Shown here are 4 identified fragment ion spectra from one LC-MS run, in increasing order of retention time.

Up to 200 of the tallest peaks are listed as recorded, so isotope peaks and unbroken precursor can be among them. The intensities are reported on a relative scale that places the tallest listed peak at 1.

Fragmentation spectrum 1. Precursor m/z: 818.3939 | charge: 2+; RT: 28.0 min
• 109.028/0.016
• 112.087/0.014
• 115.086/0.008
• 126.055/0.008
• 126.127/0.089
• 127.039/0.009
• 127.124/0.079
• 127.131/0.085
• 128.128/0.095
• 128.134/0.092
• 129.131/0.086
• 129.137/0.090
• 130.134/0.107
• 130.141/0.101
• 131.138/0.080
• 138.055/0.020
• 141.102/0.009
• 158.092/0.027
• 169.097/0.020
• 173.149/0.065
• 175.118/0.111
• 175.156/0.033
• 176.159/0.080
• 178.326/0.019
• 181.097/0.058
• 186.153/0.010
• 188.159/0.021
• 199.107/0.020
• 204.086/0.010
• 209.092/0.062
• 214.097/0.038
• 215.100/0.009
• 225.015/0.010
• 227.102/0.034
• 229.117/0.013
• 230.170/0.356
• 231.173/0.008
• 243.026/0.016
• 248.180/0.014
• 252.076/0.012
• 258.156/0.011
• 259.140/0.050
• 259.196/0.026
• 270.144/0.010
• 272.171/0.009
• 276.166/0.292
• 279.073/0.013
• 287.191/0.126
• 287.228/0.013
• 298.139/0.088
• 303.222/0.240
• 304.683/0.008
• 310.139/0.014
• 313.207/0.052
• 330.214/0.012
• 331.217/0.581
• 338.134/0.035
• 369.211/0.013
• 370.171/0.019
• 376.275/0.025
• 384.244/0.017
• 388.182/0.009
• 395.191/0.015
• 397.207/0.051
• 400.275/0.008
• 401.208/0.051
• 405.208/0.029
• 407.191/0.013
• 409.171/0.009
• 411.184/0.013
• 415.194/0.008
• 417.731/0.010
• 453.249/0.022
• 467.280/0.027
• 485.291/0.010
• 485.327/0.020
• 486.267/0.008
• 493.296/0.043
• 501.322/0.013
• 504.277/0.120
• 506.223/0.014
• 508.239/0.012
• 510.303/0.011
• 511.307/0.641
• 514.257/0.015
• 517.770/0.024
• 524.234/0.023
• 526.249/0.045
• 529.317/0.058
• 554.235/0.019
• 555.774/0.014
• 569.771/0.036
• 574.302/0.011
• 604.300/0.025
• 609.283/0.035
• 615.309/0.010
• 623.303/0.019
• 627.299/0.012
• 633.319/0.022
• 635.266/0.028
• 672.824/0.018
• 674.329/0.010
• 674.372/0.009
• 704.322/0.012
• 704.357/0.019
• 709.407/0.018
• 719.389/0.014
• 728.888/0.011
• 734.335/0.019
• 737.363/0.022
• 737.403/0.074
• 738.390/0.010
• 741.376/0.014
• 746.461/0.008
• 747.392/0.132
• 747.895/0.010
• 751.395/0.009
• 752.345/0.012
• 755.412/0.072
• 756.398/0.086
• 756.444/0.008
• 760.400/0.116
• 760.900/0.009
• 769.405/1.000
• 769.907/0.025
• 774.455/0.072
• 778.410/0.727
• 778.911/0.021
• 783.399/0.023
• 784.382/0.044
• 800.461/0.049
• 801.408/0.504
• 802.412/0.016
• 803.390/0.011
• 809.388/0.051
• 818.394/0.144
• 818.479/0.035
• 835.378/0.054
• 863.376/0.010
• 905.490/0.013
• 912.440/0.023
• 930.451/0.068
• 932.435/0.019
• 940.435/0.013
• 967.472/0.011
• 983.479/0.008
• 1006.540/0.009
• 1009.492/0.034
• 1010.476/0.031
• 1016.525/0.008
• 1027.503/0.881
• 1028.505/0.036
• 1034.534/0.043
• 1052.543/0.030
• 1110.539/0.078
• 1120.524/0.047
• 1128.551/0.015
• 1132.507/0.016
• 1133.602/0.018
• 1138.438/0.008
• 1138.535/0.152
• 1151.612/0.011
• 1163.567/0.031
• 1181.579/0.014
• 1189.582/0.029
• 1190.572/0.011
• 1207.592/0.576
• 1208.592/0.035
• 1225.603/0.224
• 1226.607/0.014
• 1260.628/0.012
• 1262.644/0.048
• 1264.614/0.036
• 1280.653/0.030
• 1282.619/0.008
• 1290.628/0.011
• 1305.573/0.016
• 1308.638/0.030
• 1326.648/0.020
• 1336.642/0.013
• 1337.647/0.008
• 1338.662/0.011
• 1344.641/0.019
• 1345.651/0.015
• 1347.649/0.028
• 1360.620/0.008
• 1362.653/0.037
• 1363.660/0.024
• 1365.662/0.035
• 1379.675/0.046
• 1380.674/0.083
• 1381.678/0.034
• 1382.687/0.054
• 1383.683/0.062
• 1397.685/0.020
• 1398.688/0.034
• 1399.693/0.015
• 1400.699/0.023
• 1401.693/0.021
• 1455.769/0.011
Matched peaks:
R-NH3 immonium: 112.087
reporter ion: 126.127
reporter ion: 127.124
reporter ion: 127.131
reporter ion: 128.128
reporter ion: 128.134
reporter ion: 129.131
reporter ion: 129.137
reporter ion: 130.134
reporter ion: 130.141
reporter ion: 131.138
internal-PA-CO: 141.102
y(1)-NH3+: 158.092
internal-PA: 169.097
y(1)+: 175.118
internal-PE-CO: 199.107
internal-PE-H2O: 209.092
internal-PE: 227.102
internal-EV: 229.117
cleaved tag: 230.170
cleaved tag 13C: 231.173
y(2)-H2O+: 258.156
y(2)-NH3+: 259.140
y(2)+: 276.166
internal-PT[Phospho]: 279.073
internal-EPA: 298.139
a(1)+: 303.222
b(1)+: 331.217
y(3)-NH3+: 388.182
internal-PEPA: 395.191
internal-PAEV: 397.207
a(2)+: 400.275
y(7)++: 401.208
y(3)+: 405.208
y(4)-H2O+: 486.267
y(4)+: 504.277
b(3)-H3PO4+: 511.307
y(9)++: 514.257
internal-PEPAE: 524.234
internal-PAEVE: 526.249
y(10)-H3PO4++: 555.774
y(11)-H3PO4++: 604.300
b(3)+: 609.283
y(5)-H2O+: 615.309
internal-PEPAEV: 623.303
internal-PAEVET: 627.299
y(5)+: 633.319
y(6)+: 704.357
b(5)-H3PO4+: 737.403
prec-H3PO4++: 769.405
prec-H3PO4++ 13C: 769.907
y(7)-H2O+: 783.399
y(7)-NH3+: 784.382
y(7)+: 801.408
y(7)+ 13C: 802.412
prec-H2O++: 809.388
prec++: 818.394
b(5)+: 835.378
b(7)-H3PO4+: 905.490
y(8)-H2O+: 912.440
y(8)+: 930.451
b(6)+: 932.435
y(9)-H2O+: 1009.492
y(9)-NH3+: 1010.476
y(9)+: 1027.503
y(9)+ 13C: 1028.505
b(8)-H3PO4+: 1034.534
y(10)-H3PO4+: 1110.539
b(8)+: 1132.507
b(9)-H3PO4+: 1133.602
y(11)-H3PO4+: 1207.592
y(11)-H3PO4+ 13C: 1208.592
b(10)-H3PO4+: 1262.644
y(11)+: 1305.573
b(10)+: 1360.620
Assignment: [TMT6plex]-TPT[Phospho]PEPAEVETR 0.99
Taxon: Mus musculus
Measured neutral mass: 1634.773 Da
Stretches of unproven order: P2-T3

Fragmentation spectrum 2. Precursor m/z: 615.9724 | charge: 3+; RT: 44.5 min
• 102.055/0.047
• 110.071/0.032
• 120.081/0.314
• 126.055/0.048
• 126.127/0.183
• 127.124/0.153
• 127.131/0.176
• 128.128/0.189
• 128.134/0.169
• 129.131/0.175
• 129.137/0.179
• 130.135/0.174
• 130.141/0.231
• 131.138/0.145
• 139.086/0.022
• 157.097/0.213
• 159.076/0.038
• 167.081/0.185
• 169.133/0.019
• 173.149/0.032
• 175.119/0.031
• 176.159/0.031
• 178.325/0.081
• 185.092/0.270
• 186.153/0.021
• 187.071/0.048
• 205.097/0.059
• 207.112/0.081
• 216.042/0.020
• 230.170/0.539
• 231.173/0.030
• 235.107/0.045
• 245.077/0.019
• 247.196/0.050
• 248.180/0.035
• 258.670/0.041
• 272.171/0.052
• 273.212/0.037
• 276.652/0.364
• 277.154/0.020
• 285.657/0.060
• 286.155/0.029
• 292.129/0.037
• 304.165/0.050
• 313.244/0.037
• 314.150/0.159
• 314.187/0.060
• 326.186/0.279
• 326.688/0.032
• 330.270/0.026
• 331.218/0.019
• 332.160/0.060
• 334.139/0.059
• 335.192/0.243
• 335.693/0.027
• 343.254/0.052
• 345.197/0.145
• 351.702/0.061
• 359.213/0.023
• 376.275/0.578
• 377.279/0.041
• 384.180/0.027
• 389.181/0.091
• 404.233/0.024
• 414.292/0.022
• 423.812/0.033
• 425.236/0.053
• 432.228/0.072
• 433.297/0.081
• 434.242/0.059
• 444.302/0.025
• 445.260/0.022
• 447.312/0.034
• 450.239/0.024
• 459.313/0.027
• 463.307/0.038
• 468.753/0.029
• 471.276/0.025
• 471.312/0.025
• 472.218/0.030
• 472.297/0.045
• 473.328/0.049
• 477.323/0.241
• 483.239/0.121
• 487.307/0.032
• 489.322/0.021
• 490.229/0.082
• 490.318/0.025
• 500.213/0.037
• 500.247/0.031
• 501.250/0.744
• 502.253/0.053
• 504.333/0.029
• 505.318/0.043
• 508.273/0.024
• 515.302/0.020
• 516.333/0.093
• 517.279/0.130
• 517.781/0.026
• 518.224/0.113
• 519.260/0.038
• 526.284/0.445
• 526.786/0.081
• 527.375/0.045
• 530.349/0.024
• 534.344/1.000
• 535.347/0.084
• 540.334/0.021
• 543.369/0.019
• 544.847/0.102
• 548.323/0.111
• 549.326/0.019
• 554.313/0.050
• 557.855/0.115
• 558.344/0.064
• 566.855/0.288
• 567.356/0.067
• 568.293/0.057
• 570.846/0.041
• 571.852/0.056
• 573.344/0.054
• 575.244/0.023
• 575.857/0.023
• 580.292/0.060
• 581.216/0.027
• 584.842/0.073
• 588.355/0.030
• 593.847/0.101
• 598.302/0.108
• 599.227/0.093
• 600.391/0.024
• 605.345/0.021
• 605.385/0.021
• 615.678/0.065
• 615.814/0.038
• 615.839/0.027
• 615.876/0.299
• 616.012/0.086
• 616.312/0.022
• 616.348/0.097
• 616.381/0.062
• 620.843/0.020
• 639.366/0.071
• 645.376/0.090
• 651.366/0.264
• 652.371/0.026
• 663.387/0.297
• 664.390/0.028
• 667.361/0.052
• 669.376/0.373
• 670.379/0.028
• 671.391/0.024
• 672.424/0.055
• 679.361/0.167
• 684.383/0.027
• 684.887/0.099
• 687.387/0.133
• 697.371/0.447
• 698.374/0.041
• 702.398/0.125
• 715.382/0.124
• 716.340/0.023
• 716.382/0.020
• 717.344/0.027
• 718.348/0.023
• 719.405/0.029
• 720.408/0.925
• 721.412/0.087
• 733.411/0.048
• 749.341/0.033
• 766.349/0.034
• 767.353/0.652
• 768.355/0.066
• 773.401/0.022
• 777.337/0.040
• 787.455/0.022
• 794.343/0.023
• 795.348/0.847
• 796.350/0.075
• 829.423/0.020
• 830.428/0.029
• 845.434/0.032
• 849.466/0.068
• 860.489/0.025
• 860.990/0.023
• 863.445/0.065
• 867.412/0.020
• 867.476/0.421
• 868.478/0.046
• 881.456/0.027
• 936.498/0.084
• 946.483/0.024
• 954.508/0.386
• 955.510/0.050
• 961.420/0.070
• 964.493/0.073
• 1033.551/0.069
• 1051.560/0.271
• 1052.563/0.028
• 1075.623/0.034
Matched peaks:
E immonium: 102.055
F immonium: 120.081
reporter ion: 126.127
reporter ion: 127.124
reporter ion: 127.131
reporter ion: 128.128
reporter ion: 128.134
reporter ion: 129.131
reporter ion: 129.137
reporter ion: 130.135
reporter ion: 130.141
reporter ion: 131.138
internal-PS-CO: 157.097
internal-GT: 159.076
internal-PS-H2O: 167.081
internal-PS: 185.092
internal-GE: 187.071
internal-FG: 205.097
internal-SF-CO: 207.112
cleaved tag: 230.170
cleaved tag 13C: 231.173
internal-SF: 235.107
y(3)-H2O++: 258.670
internal-SFG: 292.129
internal-PSF-H2O: 314.150
internal-PSF: 332.160
internal-FGE: 334.139
b(1)+: 345.197
y(5)-H2O++: 351.702
y(1)+: 376.275
y(1)+ 13C: 377.279
internal-PSFG: 389.181
a(2)+: 404.233
y(6)-H2O++: 425.236
b(2)+: 432.228
y(6)++: 434.242
y(2)-H2O+: 459.313
y(7)-H2O++: 468.753
y(2)+: 477.323
b(3)-H3PO4+: 501.250
b(3)-H3PO4+ 13C: 502.253
y(3)-H2O+: 516.333
y(8)-H2O++: 517.279
y(8)-H2O++ 13C: 517.781
internal-PSFGE: 518.224
y(8)++: 526.284
y(8)++ 13C: 526.786
y(3)+: 534.344
y(3)+ 13C: 535.347
internal-PSFGEG: 575.244
b(3)-H2O+: 581.216
b(4)-H3PO4+: 598.302
b(3)+: 599.227
y(4)-H2O+: 645.376
y(4)+: 663.387
y(4)+ 13C: 664.390
b(5)-H3PO4+: 697.371
b(5)-H3PO4+ 13C: 698.374
y(5)-H2O+: 702.398
y(5)+: 720.408
y(5)+ 13C: 721.412
a(5)+: 767.353
a(5)+ 13C: 768.355
b(5)-H2O+: 777.337
b(5)+: 795.348
b(5)+ 13C: 796.350
y(6)-H2O+: 849.466
y(6)+: 867.476
y(6)+ 13C: 868.478
b(7)-H3PO4+: 881.456
y(7)-H2O+: 936.498
y(7)+: 954.508
y(7)+ 13C: 955.510
b(7)-H2O+: 961.420
y(8)-H2O+: 1033.551
y(8)+: 1051.560
y(8)+ 13C: 1052.563
Assignment: [TMT6plex]-DSS[Phospho]PVPSFGEGTK[TMT6plex] 0.98
Taxon: Mus musculus
Measured neutral mass: 1844.895 Da
Stretches of unproven order: P4-V5

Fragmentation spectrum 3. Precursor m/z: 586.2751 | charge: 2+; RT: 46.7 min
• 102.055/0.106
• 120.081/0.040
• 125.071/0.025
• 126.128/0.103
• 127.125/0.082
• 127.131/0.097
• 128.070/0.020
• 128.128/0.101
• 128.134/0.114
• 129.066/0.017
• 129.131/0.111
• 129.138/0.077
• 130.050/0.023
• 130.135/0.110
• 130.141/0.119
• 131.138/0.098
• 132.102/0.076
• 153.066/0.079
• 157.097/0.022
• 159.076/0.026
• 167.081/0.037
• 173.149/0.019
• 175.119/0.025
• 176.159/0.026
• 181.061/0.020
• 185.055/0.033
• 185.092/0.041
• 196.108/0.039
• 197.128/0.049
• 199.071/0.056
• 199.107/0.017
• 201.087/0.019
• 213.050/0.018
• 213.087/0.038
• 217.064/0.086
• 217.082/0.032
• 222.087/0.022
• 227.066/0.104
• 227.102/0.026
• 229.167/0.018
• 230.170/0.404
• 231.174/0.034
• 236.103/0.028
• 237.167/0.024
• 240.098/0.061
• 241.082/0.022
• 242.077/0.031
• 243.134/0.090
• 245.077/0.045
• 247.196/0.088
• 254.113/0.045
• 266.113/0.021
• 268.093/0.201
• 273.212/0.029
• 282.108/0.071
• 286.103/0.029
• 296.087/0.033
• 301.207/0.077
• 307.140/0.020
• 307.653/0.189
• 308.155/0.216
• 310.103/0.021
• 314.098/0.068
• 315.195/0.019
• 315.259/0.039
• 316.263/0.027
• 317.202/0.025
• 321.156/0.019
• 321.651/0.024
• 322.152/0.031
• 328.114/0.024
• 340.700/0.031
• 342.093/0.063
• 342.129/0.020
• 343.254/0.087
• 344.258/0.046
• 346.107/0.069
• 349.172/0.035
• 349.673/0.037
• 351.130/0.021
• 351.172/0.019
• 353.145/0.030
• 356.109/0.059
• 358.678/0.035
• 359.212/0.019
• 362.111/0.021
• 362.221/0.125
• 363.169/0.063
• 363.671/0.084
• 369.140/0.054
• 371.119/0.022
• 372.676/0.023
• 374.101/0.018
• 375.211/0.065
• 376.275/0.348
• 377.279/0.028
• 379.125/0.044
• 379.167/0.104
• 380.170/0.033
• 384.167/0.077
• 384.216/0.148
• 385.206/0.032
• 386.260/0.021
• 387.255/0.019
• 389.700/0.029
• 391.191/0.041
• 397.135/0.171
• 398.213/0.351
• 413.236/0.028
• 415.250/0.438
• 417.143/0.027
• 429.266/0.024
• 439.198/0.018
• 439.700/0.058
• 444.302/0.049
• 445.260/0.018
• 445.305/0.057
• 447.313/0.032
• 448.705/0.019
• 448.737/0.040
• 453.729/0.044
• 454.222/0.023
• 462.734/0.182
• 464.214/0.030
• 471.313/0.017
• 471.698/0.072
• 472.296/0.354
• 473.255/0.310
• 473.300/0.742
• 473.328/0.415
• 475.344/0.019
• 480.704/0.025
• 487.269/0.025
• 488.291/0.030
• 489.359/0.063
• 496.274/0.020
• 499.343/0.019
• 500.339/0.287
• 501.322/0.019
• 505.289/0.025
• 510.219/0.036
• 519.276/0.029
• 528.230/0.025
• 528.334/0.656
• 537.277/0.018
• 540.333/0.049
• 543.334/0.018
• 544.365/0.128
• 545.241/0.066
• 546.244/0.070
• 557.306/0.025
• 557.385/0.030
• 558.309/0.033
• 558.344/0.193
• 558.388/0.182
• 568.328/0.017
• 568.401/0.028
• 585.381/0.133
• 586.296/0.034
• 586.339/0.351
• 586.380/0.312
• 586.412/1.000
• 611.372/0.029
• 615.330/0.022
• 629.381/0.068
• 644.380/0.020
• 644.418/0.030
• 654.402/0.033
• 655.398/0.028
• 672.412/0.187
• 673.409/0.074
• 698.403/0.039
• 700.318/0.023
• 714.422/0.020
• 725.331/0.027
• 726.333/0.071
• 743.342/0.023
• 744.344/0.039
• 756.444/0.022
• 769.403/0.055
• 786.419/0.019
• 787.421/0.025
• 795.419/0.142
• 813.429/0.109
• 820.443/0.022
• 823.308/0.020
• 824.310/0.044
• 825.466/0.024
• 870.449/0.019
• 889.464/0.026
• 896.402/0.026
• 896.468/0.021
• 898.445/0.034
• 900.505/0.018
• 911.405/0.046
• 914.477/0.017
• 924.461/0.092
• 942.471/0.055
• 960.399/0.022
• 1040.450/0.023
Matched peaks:
E immonium: 102.055
reporter ion: 126.128
reporter ion: 127.125
reporter ion: 127.131
reporter ion: 128.128
reporter ion: 128.134
reporter ion: 129.131
reporter ion: 129.138
reporter ion: 130.135
reporter ion: 130.141
reporter ion: 131.138
y(1)+: 132.102
cleaved tag: 230.170
cleaved tag 13C: 231.174
y(2)-H2O+: 243.134
a(1)+: 273.212
b(1)+: 301.207
a(2)+: 387.255
b(2)+: 415.250
a(3)+: 500.339
b(3)+: 528.334
y(5)-H3PO4+: 546.244
b(4)-H2O+: 611.372
b(4)+: 629.381
b(5)-H3PO4+: 698.403
b(6)-H3PO4+: 813.429
b(6)+: 911.405
b(7)-H3PO4+: 942.471
b(7)+: 1040.450
Assignment: [TMT6plex]-ANITS[Phospho]DEL 0.99
Taxon: Mus musculus
Measured neutral mass: 1170.536 Da
Stretches of unproven order: S5-D6

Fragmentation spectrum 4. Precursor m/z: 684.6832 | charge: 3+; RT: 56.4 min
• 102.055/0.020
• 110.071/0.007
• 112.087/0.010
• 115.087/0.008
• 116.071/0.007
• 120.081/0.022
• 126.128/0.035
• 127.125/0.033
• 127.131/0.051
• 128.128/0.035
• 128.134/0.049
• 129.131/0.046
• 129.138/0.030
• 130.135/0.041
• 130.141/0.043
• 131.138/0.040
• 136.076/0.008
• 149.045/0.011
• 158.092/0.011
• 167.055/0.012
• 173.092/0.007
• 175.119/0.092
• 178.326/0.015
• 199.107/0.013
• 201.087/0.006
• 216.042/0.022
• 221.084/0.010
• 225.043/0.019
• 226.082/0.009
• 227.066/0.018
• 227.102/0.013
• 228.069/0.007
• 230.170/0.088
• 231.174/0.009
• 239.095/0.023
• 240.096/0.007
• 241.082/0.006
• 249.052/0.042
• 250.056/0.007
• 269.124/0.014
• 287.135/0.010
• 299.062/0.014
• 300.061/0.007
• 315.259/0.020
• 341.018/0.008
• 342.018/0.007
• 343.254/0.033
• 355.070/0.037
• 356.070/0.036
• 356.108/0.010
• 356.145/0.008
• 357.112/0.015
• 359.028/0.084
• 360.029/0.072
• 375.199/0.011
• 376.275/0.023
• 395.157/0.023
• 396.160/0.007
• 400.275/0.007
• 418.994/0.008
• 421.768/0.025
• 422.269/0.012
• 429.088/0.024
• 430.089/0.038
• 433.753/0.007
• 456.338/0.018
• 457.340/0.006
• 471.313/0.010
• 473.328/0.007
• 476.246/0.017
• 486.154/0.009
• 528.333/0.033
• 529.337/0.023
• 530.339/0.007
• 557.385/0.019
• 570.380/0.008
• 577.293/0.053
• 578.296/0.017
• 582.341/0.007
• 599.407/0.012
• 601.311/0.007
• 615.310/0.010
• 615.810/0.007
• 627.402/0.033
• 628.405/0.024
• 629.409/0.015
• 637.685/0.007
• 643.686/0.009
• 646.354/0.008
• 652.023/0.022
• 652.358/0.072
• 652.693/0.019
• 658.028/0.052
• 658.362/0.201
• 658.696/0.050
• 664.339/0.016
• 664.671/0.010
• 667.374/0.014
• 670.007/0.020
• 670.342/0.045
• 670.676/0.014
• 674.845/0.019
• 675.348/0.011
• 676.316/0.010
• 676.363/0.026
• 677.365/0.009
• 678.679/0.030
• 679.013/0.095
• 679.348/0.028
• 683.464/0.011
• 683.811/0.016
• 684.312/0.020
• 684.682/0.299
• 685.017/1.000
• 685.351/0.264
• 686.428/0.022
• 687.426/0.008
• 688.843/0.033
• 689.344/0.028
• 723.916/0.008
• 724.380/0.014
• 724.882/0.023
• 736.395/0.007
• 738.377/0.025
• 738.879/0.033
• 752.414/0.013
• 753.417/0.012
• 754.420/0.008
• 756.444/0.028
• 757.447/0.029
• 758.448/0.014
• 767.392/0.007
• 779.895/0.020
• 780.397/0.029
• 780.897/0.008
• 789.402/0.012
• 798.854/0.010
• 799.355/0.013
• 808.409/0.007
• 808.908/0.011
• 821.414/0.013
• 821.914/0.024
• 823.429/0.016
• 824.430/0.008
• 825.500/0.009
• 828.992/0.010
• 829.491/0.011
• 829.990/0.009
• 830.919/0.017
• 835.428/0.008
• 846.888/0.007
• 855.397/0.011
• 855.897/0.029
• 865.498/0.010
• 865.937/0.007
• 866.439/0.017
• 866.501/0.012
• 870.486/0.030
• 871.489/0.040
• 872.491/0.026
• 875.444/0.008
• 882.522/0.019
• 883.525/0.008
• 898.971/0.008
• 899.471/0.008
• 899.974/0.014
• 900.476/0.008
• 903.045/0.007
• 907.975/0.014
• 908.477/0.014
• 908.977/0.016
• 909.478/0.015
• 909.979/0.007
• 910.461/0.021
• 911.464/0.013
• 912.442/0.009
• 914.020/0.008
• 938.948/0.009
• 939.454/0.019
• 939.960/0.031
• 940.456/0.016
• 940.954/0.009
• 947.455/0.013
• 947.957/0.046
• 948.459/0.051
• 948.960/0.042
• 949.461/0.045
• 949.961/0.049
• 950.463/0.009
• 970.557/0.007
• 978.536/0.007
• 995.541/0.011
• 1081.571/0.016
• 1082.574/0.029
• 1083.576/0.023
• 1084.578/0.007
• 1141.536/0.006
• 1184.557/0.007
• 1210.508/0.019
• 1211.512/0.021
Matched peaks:
E immonium: 102.055
R-NH3 immonium: 112.087
F immonium: 120.081
reporter ion: 126.128
reporter ion: 127.125
reporter ion: 127.131
reporter ion: 128.128
reporter ion: 128.134
reporter ion: 129.131
reporter ion: 129.138
reporter ion: 130.135
reporter ion: 130.141
reporter ion: 131.138
Y immonium: 136.076
y(1)-NH3+: 158.092
y(1)+: 175.119
Y(ph) immonium: 216.042
cleaved tag: 230.170
cleaved tag 13C: 231.174
y(2)-NH3+: 287.135
a(1)+: 315.259
b(1)+: 343.254
y(3)+: 375.199
b(5)++: 421.768
b(5)++ 13C: 422.269
b(2)+: 456.338
b(2)+ 13C: 457.340
y(4)+: 476.246
b(3)+: 557.385
y(5)+: 577.293
y(5)+ 13C: 578.296
b(8)++: 615.310
b(8)++ 13C: 615.810
prec-H3PO4+++: 652.023
y(6)+: 676.363
y(6)+ 13C: 677.365
prec-H2O+++: 678.679
prec-NH3+++: 679.013
prec-NH3+++ 13C: 679.348
prec+++: 684.682
b(4)+: 686.428
b(4)+ 13C: 687.426
b(9)++: 688.843
b(9)++ 13C: 689.344
b(10)++: 738.377
b(10)++ 13C: 738.879
b(11)-H2O++: 779.895
b(11)-H2O++ 13C: 780.397
b(11)-H2O++ 13C2: 780.897
y(13)++: 798.854
y(13)++ 13C: 799.355
y(7)+: 823.429
y(7)+ 13C: 824.430
b(5)-NH3+: 825.500
b(12)-NH3++: 830.919
y(14)-NH3++: 846.888
y(14)++: 855.397
b(13)-H2O++: 865.937
b(6)-NH3+: 882.522
b(6)-NH3+ 13C: 883.525
y(8)+: 910.461
y(8)+ 13C: 911.464
y(10)+: 1210.508
y(10)+ 13C: 1211.512
Assignment: [TMT6plex]-ILTERGY[Phospho]SFVTTAER 0.99
Measured neutral mass: 2051.028 Da
Stretches of unproven order: G6-Y7, A13-E14

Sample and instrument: The analysed material came from Mus musculus. The digesting enzyme was trypsin. These spectra were measured on Orbitrap Fusion Lumos.